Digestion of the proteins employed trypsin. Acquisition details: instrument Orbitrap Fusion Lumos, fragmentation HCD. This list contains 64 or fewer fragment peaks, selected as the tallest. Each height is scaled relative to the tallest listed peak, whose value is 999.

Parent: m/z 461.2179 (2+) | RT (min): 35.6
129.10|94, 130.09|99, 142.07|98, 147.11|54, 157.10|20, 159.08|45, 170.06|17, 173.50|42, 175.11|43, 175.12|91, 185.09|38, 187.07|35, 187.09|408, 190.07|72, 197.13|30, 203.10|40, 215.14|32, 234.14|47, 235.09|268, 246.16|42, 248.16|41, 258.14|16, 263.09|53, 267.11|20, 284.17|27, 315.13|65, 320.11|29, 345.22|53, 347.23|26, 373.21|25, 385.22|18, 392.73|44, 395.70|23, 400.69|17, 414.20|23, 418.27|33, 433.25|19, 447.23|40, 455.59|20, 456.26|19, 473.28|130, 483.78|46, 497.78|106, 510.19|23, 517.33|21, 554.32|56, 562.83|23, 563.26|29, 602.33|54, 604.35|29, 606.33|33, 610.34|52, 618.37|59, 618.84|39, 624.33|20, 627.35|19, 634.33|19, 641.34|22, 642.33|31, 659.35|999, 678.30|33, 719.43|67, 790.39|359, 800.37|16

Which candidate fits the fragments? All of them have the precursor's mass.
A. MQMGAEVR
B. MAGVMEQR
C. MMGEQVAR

C, that is, MMGEQVAR. Matching b and y ions: 3 for A, 4 for B and 10 for C.

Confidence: secure, 99%
Assigned peaks:
y6: 659.35
y7: 790.39
a2: 235.09
y4: 473.28
y1: 175.12
int(GEQ): 315.13
y5: 602.33
y3: 345.22
b2: 263.09
int(GE-CO): 159.08
y2: 246.16
int(GE): 187.07
y6-NH3: 642.33
b3: 320.11
y7^2+: 395.70
int(GEQV): 414.20
y6-H2O: 641.34
y4-NH3: 456.26